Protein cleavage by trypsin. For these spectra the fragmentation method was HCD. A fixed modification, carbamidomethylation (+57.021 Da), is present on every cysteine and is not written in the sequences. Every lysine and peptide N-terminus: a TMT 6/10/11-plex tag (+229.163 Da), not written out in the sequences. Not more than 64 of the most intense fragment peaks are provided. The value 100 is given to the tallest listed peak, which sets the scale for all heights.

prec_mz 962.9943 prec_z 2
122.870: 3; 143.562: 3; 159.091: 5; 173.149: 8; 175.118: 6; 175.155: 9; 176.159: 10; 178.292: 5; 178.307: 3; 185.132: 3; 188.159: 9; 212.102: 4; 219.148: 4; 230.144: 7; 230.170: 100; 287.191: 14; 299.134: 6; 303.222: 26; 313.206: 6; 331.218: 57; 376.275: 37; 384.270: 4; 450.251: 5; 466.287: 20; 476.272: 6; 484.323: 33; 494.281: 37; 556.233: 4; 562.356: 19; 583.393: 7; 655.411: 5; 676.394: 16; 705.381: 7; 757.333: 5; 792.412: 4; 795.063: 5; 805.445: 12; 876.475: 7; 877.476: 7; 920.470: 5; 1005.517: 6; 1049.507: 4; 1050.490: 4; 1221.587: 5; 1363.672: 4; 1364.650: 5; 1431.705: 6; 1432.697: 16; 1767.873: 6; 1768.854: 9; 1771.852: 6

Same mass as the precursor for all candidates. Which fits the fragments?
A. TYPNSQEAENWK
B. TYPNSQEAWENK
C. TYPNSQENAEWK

Answer A: TYPNSQEAENWK.

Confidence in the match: 0.99
Fragment annotation: 376.28 is y1, 562.36 is y2, 676.39 is y3, 805.45 is y4, 876.48 is y5, 1005.52 is y6, 1431.71 is y10, 331.22 is b1, 494.28 is b2, 705.38 is b4, 792.41 is b5, 920.47 is b6, 1049.51 is b7, 476.27 is b2-H2O, 303.22 is a1, 466.29 is a2, 212.10 is int PN, 299.13 is int PNS, 556.23 is int PNSQE, 159.09 is Imm-W, 230.17 is cleaved tag, 877.48 is y5 isotope